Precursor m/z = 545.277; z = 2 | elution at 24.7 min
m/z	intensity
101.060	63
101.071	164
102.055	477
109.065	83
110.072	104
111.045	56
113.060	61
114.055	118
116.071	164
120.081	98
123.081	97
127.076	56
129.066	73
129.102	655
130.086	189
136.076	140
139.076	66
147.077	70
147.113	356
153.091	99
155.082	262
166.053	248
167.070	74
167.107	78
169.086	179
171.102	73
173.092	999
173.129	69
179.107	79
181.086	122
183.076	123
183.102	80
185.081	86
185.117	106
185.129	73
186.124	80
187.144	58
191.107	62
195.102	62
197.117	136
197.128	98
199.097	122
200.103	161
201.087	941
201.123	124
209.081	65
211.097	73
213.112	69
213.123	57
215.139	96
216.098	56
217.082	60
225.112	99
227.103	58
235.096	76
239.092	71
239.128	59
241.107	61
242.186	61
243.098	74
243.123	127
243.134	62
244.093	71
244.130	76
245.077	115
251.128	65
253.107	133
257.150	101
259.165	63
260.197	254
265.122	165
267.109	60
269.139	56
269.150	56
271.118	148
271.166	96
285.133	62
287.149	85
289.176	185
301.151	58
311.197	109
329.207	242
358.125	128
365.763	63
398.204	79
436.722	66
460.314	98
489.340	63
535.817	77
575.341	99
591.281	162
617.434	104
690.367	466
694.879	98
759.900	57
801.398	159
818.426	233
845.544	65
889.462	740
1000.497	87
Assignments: imm Q 101.07 | imm E 102.06 | y1-18 129.10 | y1-17 130.09 | y1 147.11 | a2 173.09 | b2-18 183.08 | b2 201.09 | y2-18 242.19 | a3 244.13 | y2 260.20 | y8-17^2 436.72 | y4 460.31 | y5 575.34 | y6 690.37 | y7-17 801.40 | y7 818.43 | y8 889.46 | y9-18 1000.50
Candidates: {"AEAQDDSILK": "99%"}
Modified residues: none | Molecular formula: C45H76N12O19 | Monoisotopic mass: 1088.5350 Da | Backbone bonds with an ion: 7 of 9 | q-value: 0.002 | Protein: ATP synthase F(0) complex subunit e, mitochondrial (Atp5me, Q06185) | Position in protein: 62-71 | Taxon: Mus musculus

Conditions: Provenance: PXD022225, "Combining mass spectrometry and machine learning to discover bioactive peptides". Sample species: Mus musculus. Conditions of this sample: material: brain; strain: C57BL/KS; genotype: Lepr db/+; health: lean control; time: age 15 weeks. The peptides under study were measured in the absence of a protease digestion step. Tandem mass spectra were obtained by HCD.